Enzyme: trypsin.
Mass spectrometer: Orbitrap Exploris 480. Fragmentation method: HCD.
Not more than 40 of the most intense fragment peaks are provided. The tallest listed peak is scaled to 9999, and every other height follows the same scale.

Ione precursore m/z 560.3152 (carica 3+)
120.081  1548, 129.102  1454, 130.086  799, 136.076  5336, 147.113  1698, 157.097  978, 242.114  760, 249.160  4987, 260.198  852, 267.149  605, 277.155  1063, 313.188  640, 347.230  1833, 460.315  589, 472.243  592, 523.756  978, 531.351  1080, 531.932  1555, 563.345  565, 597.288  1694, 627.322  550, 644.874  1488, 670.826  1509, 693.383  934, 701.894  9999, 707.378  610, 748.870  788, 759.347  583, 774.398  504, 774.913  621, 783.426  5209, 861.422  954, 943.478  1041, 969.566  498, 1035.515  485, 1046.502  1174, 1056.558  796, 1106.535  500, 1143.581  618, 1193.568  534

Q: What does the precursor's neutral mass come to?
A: 1677.924 Da, calculated as (m/z − 1.00728) × 3.

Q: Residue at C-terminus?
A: It is lysine (K).

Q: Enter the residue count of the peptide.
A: Number of residues: 14.

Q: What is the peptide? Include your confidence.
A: {"LYNYRPNNIAISLK": "very high"}

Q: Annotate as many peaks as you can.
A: y1-H2O at 129.10; y1-NH3 at 130.09; immonium Y at 136.08; y1 at 147.11; a2 at 249.16; y2 at 260.20; b2 at 277.16; y3 at 347.23; y4 at 460.32; y5 at 531.35; y10^2 at 563.35; y11^2 at 644.87; y12-NH3^2 at 693.38; y12^2 at 701.89; y13-NH3^2 at 774.91; y13^2 at 783.43; y9 at 969.57
Likely interfering peptide: SPGVFFGQSFHANGTK/3 at m/z 560.94, with b3 at 242.11; y6 at 627.32; y8 at 861.42; y10 at 1046.50; y11 at 1193.57